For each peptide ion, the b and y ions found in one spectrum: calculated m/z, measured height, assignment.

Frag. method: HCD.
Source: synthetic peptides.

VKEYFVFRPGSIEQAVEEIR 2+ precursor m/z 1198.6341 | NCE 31
175.1190 71% = y1
228.1707 11% = b2
288.2030 100% = y2
357.2133 9% = b3
417.2456 29% = y3
546.2882 10% = y4
844.4523 21% = y7
876.4594 10% = b15(2+)
990.5149 12% = b17(2+)
1020.5311 64% = y17(2+)
1055.0363 12% = b18(2+)
1069.5829 21% = b8
1327.6852 47% = y12
1552.8158 19% = b13
1980.0226 13% = b17

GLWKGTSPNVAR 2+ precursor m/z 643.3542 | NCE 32
171.1128 3% = b2
175.1190 6% = y1
246.1561 2% = y2
345.2245 1% = y3
357.1921 6% = b3
459.2674 1% = y4
465.2618 29% = y9(2+)
471.2456 1% = b9(2+)
485.2871 1% = b4
520.7798 1% = b10(2+)
542.3085 3% = b5
556.3202 11% = y5
558.3015 14% = y10(2+)
614.8435 1% = y11(2+)
643.3522 74% = y6
643.3562 74% = b6
730.3882 1% = b7
744.3999 13% = y7
801.4213 100% = y8
929.5163 24% = y9
941.4839 1% = b9
1040.5524 1% = b10
1111.5895 1% = b11
1115.5956 4% = y10

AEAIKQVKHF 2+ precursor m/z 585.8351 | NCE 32
201.0870 65% = b2
272.1241 100% = b3
303.1452 77% = y2
485.7953 28% = y8(2+)
641.3617 39% = b6
658.3671 26% = y5
740.4301 22% = b7
786.4621 51% = y6
970.5833 27% = y8

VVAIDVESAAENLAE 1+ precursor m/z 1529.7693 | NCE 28
199.1441 9% = b2
270.1812 19% = b3
383.2653 12% = b4
446.2245 4% = y4
498.2922 51% = b5
597.3607 37% = b6
726.4033 40% = b7
804.3734 8% = y8
813.4352 26% = b8
884.4724 43% = b9
933.4160 8% = y9
955.5095 53% = b10
1084.5521 31% = b11
1198.5950 28% = b12
1311.6791 100% = b13
1382.7162 9% = b14

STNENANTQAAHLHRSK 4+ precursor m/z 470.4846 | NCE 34
147.1128 9% = y1
189.0870 48% = b2
234.1448 8% = y2
264.1561 5% = y4(2+)
303.1299 6% = b3
320.6981 13% = y5(2+)
383.5476 5% = y10(3+)
389.2275 49% = y6(2+)
390.2459 28% = y3
424.7461 27% = y7(2+)
432.1725 19% = b4
460.2647 100% = y8(2+)
524.2939 33% = y9(2+)
527.3049 95% = y4
574.8178 82% = y10(2+)
578.2752 5% = b16(3+)
617.2526 17% = b6
631.8392 44% = y11(2+)
640.3889 63% = y5
667.3578 21% = y12(2+)
724.3793 14% = y13(2+)
731.2955 4% = b7
777.4478 39% = y6
848.4849 26% = y7
919.5220 26% = y8
1047.5807 5% = y9

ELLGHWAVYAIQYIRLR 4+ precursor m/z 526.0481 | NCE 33
175.1190 17% = y1
288.2030 3% = y2
413.2395 6% = b4
424.7587 15% = y6(2+)
481.3007 33% = y7(2+)
516.8193 62% = y8(2+)
563.6509 14% = y13(3+)
582.6581 11% = y14(3+)
598.3510 100% = y9(2+)
620.3528 17% = y15(3+)
647.8851 32% = y10(2+)
683.4037 34% = y11(2+)
720.4515 2% = y5
776.4434 44% = y12(2+)
848.5101 2% = y6

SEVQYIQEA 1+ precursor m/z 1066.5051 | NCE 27
217.0819 17% = b2
219.0975 1% = y2
316.1503 21% = b3
347.1561 16% = y3
444.2089 45% = b4
460.2402 7% = y4
607.2722 100% = b5
623.3035 10% = y5
720.3563 42% = b6
751.3621 6% = y6
848.4149 10% = b7
850.4305 2% = y7
977.4575 15% = b8

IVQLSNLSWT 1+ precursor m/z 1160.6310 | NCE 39
213.1598 42% = b2
306.1448 4% = y2
341.2183 100% = b3
454.3024 9% = b4
541.3344 3% = b5
655.3774 4% = b6
768.4614 3% = b7

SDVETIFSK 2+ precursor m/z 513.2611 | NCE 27
147.1128 5% = y1
203.0663 60% = b2
234.1448 17% = y2
298.1761 1% = y5(2+)
302.1347 23% = b3
362.6974 1% = y6(2+)
381.2133 28% = y3
412.2316 18% = y7(2+)
431.1772 6% = b4
469.7451 1% = y8(2+)
494.2973 14% = y4
532.2249 3% = b5
595.3450 67% = y5
645.3090 1% = b6
724.3876 100% = y6
792.3774 1% = b7
823.4560 64% = y7
879.4094 1% = b8
938.4829 7% = y8

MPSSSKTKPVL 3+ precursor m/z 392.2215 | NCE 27
132.1019 6% = y1
229.1005 1% = b2
231.1703 1% = y2
328.2231 8% = y3
343.2340 1% = y6(2+)
386.7500 1% = y7(2+)
430.2660 4% = y8(2+)
456.3181 2% = y4
473.7820 13% = y9(2+)
522.3084 100% = y10(2+)
557.3657 4% = y5
685.4607 2% = y6
772.4927 2% = y7
859.5247 6% = y8
946.5568 6% = y9

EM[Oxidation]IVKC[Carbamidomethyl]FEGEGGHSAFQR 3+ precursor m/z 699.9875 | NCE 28
277.0853 52% = b2
303.1775 10% = y2
373.1906 36% = y6(2+)
390.1693 32% = b3
401.7014 4% = y7(2+)
430.2121 44% = y8(2+)
450.2459 13% = y3
489.2378 13% = b4
494.7334 4% = y9(2+)
521.2831 25% = y4
523.2441 39% = y10(2+)
587.7654 6% = y11(2+)
608.3151 98% = y5
661.2996 15% = y12(2+)
741.3149 73% = y13(2+)
745.3740 19% = y6
745.8238 15% = b13(2+)
789.3398 6% = b14(2+)
802.3954 16% = y7
805.3624 100% = y14(2+)
854.8967 72% = y15(2+)
859.4169 39% = y8
911.4387 50% = y16(2+)
988.4595 4% = y9
1045.4810 21% = y10
1053.4744 4% = b8
1174.5236 6% = y11
1321.5920 4% = y12

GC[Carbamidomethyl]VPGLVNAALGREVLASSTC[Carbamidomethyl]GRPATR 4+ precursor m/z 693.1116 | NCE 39
175.1190 16% = y1
218.0594 57% = b2
276.1666 1% = y2
317.1278 5% = b3
329.1932 2% = y6(2+)
409.2085 1% = y7(2+)
414.1806 1% = b4
444.2565 10% = y4
459.7323 1% = y8(2+)
503.2484 1% = y9(2+)
546.7643 2% = y10(2+)
573.2969 2% = y16(3+)
582.2830 3% = y11(2+)
610.9916 2% = y17(3+)
634.6707 5% = y18(3+)
638.8250 2% = y12(2+)
658.3497 6% = y19(3+)
688.3592 3% = y13(2+)
696.3640 22% = y20(3+)
729.3868 17% = y21(3+)
752.8805 2% = y14(2+)
767.0815 9% = y22(3+)
786.0886 26% = y23(3+)
808.4142 1% = b24(3+)
817.4097 1% = y7
818.4396 100% = y24(3+)
851.4624 8% = y25(3+)
859.4418 1% = y16(2+)
1044.0424 1% = y20(2+)
1092.5215 1% = y10
1093.5765 1% = y21(2+)
1150.1187 1% = y22(2+)
1178.6293 1% = y23(2+)